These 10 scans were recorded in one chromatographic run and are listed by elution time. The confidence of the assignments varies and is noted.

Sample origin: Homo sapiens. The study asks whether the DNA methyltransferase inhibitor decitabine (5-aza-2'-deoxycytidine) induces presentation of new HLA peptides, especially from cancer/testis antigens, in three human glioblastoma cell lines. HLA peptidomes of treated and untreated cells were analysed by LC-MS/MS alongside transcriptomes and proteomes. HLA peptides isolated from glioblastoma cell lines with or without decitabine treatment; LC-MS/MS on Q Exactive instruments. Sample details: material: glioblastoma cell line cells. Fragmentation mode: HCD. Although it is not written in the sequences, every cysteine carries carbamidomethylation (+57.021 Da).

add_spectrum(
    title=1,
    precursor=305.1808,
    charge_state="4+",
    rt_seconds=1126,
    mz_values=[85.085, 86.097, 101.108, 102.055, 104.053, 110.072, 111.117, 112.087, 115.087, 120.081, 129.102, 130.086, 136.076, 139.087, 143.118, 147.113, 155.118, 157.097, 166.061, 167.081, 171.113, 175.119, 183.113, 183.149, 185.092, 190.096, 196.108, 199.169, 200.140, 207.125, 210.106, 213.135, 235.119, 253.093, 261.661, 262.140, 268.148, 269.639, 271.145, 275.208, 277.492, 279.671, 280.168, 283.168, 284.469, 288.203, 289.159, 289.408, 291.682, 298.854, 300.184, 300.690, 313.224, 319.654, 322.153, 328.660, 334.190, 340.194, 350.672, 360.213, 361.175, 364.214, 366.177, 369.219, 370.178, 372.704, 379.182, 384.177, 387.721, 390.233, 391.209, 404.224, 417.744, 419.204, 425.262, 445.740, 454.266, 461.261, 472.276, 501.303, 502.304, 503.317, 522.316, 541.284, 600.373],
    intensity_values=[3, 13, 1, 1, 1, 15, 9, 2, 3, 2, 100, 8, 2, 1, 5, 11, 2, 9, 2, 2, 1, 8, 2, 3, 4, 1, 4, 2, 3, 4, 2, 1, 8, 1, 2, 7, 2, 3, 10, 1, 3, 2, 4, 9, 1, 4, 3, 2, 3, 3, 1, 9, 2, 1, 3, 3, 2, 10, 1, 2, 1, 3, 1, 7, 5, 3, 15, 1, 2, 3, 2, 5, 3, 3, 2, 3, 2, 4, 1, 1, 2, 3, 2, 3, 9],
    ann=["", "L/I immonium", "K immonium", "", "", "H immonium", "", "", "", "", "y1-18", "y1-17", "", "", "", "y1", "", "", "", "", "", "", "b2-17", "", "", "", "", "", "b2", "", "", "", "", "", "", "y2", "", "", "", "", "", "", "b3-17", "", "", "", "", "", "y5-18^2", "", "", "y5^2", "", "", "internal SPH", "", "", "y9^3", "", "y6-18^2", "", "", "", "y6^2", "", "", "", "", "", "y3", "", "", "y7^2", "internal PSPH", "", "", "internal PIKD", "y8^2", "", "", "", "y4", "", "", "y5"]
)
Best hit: AKPSPHPIKDK
ID confidence: very high
Precursor error: +1.1 ppm
Protein's organism: Homo sapiens

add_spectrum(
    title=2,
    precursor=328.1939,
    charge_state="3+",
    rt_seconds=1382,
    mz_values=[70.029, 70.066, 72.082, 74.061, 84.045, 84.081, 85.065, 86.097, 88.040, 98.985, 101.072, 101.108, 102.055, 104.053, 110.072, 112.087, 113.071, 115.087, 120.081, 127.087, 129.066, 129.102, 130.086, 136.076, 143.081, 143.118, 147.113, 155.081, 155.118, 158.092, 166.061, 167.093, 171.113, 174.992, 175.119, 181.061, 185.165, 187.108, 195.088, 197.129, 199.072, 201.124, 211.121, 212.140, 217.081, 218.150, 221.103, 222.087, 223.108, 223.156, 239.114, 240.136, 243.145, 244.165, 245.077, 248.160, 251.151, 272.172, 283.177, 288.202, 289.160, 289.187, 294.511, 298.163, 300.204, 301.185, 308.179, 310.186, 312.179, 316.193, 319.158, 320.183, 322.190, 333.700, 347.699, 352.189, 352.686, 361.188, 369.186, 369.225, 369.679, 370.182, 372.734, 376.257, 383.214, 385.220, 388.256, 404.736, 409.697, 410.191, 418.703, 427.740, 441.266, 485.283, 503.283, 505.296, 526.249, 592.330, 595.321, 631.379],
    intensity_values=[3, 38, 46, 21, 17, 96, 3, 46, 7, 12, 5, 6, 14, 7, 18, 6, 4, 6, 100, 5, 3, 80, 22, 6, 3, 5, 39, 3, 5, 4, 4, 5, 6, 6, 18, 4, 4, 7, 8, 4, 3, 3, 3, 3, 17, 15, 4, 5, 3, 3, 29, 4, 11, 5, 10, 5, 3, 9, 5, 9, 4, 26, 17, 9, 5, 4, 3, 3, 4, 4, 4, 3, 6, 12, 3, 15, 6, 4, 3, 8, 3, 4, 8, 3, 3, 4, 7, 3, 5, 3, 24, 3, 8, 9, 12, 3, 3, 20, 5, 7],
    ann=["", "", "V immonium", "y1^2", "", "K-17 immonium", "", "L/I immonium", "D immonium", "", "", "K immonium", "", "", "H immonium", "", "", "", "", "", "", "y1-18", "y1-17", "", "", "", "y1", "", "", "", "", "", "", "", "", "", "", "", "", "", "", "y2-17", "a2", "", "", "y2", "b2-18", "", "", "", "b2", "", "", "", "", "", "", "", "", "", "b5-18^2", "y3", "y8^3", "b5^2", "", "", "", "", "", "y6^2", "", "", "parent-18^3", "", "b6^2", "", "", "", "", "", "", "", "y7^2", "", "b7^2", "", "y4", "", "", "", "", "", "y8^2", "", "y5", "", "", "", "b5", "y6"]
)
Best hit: THIKDVAAK
ID confidence: very high
Precursor error: -0.9 ppm
Protein's organism: Homo sapiens

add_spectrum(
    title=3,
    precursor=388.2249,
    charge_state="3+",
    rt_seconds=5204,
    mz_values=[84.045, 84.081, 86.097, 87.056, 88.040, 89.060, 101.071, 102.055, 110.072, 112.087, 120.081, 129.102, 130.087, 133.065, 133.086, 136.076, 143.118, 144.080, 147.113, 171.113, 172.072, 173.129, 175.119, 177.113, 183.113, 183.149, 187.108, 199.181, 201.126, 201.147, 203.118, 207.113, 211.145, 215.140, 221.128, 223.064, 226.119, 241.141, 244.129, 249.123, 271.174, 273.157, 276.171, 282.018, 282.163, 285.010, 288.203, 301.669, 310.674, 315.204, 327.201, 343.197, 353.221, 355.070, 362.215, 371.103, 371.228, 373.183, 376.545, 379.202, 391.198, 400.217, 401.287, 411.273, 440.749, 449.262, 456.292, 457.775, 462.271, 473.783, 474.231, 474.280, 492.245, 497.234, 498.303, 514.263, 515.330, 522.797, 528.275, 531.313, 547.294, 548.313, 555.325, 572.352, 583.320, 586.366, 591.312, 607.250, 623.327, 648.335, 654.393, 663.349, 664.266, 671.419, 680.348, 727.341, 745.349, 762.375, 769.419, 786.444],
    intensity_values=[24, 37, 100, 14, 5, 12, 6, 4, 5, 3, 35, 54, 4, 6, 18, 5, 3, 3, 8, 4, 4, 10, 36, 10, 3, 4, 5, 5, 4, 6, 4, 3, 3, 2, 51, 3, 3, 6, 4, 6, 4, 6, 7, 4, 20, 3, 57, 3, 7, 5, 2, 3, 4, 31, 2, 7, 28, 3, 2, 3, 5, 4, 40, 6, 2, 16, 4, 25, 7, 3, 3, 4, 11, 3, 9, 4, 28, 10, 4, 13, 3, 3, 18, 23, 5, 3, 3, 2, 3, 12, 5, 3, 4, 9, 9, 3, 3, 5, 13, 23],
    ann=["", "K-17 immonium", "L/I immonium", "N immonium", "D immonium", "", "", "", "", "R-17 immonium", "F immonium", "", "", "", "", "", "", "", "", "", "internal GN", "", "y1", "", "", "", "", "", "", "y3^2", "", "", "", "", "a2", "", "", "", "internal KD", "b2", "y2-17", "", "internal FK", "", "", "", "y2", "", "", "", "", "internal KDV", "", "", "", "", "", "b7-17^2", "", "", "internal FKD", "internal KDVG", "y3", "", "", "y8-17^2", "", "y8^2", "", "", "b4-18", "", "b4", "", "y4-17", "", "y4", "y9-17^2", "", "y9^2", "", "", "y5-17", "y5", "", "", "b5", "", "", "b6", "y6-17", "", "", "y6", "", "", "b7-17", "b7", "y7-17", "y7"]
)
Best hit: TFKDVGNLLR
ID confidence: very high
Precursor error: +1.9 ppm
Protein's organism: Homo sapiens

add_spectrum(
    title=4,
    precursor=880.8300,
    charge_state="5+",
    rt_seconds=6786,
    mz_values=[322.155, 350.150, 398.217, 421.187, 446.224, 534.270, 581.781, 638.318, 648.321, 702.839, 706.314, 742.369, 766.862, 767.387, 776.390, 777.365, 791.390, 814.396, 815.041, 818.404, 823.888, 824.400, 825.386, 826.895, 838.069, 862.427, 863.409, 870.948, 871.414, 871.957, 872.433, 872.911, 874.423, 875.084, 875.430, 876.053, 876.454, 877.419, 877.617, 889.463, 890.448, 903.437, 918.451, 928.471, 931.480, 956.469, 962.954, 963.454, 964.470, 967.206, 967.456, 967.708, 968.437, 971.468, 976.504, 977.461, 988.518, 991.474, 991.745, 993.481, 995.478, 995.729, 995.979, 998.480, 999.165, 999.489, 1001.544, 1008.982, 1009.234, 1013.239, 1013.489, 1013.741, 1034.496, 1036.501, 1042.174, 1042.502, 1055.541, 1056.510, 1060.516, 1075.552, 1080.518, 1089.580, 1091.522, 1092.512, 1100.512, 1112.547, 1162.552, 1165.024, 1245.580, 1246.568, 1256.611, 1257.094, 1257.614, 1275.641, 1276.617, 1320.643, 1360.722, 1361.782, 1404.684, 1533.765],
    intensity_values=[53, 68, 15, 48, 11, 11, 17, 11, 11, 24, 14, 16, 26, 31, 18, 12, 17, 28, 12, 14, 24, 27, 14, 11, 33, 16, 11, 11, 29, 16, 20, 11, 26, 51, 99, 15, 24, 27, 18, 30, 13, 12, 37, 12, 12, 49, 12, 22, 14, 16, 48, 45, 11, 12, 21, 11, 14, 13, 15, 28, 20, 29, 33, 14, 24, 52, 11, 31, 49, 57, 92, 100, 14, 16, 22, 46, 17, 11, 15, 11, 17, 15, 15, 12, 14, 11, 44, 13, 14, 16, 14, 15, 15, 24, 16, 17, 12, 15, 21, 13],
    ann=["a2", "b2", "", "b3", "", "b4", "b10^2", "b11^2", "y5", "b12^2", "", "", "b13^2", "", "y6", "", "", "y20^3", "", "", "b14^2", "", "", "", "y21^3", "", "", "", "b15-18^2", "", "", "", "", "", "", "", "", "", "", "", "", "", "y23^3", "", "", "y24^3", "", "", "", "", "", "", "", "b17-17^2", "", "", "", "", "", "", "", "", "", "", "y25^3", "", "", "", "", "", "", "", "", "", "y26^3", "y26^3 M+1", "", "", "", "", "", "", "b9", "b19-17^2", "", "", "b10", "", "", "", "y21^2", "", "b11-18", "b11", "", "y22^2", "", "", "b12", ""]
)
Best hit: YWALGQKDEALEQNIQALEENHQTQEQESLVQEDKTR with an M+1 precursor
ID confidence: very low
Alternatives: YWALGQKDEALEQNIQALEEN[+0.9840]HQTQEQESLVQEDKTR - very low; YWALGQKDEALEQNIQALEENHQTQEQESLVQ[+0.9840]EDKTR - very low; YWALGQKDEALEQNIQALEENHQTQEQ[+0.9840]ESLVQEDKTR - very low

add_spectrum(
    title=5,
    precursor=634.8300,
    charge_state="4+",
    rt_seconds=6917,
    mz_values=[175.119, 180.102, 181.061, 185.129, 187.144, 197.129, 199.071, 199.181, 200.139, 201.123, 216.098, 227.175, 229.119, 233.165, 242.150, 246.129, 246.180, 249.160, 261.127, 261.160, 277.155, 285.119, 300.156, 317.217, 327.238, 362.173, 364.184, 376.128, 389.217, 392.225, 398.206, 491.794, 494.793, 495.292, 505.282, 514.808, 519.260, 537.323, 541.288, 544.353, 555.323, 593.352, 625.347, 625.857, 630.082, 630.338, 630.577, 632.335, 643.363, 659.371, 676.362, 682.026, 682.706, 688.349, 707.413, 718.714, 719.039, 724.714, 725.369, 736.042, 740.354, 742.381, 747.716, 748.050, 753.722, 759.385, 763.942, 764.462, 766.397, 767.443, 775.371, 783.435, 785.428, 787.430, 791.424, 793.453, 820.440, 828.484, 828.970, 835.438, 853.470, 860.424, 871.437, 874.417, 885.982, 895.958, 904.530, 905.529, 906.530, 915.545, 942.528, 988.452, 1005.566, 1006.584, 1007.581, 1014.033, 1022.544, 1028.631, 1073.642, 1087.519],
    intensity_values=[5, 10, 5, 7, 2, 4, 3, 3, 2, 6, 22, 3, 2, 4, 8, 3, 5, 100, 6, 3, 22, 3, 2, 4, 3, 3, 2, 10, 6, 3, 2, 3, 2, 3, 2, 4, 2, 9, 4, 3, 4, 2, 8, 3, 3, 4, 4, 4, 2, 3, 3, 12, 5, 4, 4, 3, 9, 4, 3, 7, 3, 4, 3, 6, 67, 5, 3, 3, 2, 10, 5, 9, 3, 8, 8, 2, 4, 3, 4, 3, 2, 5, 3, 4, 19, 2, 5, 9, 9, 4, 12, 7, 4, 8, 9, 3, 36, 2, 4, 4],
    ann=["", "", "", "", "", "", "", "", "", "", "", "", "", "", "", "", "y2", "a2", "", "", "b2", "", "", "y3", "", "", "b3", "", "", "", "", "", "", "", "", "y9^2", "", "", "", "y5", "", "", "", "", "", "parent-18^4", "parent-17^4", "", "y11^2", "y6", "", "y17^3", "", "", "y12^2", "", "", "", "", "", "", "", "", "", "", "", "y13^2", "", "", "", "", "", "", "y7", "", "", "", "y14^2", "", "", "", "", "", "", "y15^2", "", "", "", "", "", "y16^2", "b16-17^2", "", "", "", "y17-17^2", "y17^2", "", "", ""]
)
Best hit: YISQ[+0.9840]CIDEIKQELKQDNIAVK
ID confidence: moderate
Alternatives: YISQCIDEIKQELKQDNIAVK with an M+1 precursor - very low
Protein's organism: Homo sapiens

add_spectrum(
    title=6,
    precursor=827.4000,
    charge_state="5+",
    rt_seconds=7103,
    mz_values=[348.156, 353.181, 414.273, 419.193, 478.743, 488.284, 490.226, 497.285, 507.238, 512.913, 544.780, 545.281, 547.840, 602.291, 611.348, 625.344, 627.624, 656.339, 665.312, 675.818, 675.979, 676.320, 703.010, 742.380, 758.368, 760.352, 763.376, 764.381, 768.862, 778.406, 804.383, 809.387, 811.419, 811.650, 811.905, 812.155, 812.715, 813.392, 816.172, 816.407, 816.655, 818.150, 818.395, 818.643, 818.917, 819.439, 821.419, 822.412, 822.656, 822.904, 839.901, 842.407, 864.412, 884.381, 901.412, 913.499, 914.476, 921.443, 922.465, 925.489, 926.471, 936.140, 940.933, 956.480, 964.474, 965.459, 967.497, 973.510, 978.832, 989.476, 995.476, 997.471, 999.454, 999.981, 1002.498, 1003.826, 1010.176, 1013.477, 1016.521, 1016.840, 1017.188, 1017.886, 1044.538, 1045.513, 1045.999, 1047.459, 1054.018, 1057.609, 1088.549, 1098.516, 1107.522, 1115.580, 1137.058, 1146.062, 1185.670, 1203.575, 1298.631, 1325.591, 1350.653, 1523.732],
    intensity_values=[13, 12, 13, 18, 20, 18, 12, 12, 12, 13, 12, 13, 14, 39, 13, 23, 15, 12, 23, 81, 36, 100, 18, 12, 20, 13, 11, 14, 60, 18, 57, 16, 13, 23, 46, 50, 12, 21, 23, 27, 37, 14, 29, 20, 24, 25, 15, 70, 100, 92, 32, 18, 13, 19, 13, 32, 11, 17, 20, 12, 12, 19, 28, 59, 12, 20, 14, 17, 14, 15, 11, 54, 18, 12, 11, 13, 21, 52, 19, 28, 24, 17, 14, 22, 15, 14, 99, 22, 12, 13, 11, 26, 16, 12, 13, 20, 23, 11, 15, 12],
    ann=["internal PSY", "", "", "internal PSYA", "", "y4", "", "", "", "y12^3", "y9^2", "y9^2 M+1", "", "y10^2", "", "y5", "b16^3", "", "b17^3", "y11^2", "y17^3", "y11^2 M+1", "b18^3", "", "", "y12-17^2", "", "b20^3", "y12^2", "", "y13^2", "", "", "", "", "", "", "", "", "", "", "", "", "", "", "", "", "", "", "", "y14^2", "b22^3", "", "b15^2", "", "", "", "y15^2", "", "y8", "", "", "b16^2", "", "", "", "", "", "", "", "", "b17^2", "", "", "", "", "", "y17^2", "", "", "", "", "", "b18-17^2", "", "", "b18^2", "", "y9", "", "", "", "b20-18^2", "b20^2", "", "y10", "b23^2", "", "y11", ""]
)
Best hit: NPDLHEDNVTEQTHHIIIPSYAAWFDYNSVHAIER with an M+1 precursor
ID confidence: high
Protein's organism: Homo sapiens

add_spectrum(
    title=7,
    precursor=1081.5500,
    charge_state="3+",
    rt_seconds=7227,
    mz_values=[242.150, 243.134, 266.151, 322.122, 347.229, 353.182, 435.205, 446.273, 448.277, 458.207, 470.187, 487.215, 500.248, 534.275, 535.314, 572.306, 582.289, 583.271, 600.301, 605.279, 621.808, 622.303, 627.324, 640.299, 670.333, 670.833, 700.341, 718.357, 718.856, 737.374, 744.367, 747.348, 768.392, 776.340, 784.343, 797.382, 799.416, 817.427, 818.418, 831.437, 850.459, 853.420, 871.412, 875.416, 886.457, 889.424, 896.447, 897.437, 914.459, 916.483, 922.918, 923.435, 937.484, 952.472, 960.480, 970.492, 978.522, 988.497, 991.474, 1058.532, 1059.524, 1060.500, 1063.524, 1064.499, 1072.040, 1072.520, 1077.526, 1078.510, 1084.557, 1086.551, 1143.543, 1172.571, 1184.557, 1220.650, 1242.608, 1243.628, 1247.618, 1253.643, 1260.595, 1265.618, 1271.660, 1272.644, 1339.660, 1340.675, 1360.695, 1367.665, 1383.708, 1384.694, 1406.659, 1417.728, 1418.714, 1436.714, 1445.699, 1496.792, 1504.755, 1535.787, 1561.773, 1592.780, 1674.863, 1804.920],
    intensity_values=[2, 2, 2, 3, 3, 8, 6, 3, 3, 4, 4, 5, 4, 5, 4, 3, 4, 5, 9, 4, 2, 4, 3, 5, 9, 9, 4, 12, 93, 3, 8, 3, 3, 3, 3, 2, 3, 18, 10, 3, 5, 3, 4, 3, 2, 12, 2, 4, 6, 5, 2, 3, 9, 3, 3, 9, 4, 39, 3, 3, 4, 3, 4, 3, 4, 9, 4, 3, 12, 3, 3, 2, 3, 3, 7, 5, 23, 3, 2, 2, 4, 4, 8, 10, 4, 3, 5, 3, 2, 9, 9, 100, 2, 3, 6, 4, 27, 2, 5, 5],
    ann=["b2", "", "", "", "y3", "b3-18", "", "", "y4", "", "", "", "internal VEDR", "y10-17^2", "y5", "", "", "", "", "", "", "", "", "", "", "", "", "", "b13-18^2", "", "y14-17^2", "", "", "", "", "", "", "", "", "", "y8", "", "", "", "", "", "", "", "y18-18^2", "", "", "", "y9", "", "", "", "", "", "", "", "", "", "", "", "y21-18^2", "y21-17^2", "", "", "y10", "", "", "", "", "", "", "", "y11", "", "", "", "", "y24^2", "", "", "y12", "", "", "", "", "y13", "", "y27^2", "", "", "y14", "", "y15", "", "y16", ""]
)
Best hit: [+43.0058]-VVEDRGVQRTDVGNLGSGIYFSDSLSTSIK
ID confidence: very high
Precursor error: +2.1 ppm
Protein's organism: Homo sapiens

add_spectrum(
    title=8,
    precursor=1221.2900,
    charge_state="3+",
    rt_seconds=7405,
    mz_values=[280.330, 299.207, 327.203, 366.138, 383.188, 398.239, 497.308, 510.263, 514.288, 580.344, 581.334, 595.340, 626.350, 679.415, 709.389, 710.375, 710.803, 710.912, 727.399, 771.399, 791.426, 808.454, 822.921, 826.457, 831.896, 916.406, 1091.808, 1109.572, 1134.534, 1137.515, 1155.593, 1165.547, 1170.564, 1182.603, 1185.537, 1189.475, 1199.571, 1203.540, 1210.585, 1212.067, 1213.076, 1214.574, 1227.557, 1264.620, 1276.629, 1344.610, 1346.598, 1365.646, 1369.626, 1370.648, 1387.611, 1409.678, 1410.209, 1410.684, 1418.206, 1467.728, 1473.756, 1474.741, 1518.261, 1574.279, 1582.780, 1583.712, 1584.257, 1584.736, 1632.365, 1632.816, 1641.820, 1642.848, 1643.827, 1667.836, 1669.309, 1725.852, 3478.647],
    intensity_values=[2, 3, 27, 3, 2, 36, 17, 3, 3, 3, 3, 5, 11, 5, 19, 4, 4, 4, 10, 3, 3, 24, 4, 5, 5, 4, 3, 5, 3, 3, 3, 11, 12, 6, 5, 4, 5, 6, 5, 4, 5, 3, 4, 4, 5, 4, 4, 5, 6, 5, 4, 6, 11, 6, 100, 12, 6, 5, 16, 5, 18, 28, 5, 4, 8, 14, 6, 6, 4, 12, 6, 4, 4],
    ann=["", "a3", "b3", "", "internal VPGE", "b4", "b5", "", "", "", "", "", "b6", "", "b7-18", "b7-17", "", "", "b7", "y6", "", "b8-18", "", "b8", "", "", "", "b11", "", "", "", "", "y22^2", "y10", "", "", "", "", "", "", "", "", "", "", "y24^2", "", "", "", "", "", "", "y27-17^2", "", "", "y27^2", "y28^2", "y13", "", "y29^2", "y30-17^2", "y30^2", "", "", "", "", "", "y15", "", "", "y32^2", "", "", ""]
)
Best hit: NVLAVETVPGELVGEQAANQPAPGHPNSINFYSLK with an M+1 precursor
ID confidence: high
Protein's organism: Homo sapiens

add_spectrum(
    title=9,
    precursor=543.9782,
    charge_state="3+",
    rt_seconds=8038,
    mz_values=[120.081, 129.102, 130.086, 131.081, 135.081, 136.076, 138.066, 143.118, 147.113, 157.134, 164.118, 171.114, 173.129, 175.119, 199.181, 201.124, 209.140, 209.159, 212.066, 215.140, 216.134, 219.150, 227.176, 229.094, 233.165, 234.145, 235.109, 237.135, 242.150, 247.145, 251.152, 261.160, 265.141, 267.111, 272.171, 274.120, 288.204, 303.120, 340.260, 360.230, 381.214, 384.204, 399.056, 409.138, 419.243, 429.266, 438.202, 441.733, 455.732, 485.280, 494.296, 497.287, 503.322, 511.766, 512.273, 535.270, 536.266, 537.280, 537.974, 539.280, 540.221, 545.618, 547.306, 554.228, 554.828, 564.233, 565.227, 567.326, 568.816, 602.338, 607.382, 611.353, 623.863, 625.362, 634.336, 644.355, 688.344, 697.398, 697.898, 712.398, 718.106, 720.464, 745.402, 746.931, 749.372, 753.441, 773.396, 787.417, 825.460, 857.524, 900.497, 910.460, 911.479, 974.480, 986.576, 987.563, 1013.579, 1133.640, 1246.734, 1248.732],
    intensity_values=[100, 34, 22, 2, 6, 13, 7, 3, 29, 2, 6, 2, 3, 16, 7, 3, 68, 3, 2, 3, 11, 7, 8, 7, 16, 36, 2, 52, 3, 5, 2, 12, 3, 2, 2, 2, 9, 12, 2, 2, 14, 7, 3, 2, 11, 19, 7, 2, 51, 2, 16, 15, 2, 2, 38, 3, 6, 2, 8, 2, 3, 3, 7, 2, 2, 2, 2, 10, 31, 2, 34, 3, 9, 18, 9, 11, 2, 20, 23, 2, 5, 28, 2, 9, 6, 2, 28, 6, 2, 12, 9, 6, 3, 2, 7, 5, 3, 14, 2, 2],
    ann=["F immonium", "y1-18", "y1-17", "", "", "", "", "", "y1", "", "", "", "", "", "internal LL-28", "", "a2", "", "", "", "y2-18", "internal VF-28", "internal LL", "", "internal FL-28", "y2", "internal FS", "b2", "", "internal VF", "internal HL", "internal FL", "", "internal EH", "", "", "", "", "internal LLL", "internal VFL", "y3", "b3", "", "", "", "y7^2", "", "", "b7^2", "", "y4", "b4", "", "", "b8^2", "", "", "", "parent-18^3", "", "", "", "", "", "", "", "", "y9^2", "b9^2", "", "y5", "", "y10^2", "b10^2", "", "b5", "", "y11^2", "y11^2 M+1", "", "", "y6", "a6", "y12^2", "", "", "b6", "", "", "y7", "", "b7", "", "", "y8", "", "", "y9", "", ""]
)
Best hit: HVFLFEHLLLFSK
ID confidence: very high
Precursor error: +3.0 ppm
Protein's organism: Homo sapiens

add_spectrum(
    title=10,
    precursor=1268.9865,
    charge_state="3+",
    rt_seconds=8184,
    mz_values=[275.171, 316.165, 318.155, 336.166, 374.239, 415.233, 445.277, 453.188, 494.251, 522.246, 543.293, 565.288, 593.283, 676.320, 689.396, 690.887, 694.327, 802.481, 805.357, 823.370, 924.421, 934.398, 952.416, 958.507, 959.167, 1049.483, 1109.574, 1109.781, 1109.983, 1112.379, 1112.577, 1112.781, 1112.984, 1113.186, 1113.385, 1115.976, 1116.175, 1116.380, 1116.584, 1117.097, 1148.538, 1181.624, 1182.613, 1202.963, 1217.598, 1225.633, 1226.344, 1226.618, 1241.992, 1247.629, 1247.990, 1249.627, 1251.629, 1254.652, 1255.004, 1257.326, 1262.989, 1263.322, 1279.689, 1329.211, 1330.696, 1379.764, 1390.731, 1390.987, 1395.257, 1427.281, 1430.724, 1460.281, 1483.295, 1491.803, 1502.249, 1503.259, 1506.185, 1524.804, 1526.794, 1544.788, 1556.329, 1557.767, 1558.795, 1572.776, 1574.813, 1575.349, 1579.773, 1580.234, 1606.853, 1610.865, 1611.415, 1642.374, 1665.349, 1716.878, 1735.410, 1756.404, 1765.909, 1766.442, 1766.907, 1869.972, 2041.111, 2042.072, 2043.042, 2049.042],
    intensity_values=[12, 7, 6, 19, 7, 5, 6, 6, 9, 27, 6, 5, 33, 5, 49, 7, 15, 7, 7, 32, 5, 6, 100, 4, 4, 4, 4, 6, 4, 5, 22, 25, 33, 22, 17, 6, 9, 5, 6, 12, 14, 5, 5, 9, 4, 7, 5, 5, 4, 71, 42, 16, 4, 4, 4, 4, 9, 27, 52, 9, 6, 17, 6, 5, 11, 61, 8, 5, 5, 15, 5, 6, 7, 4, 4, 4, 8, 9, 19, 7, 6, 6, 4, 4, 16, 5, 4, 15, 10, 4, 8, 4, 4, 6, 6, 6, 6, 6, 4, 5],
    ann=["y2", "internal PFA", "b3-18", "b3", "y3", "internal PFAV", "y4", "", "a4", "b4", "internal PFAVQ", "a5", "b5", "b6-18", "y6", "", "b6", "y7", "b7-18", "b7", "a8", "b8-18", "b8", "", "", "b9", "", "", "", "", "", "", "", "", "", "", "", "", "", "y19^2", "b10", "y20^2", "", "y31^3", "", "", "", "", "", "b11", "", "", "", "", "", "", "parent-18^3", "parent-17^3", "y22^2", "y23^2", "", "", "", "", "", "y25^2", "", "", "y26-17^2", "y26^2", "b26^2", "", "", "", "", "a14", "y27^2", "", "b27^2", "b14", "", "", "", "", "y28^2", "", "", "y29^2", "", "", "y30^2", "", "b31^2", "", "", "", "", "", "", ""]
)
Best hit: PTHWATEEPVVPVEPM[+15.9949]ESMLRPFNLVIPFAVQK
ID confidence: low
Alternatives: PTHWATEEPVVPVEPMESM[+15.9949]LRPFNLVIPFAVQK - low
Protein's organism: Homo sapiens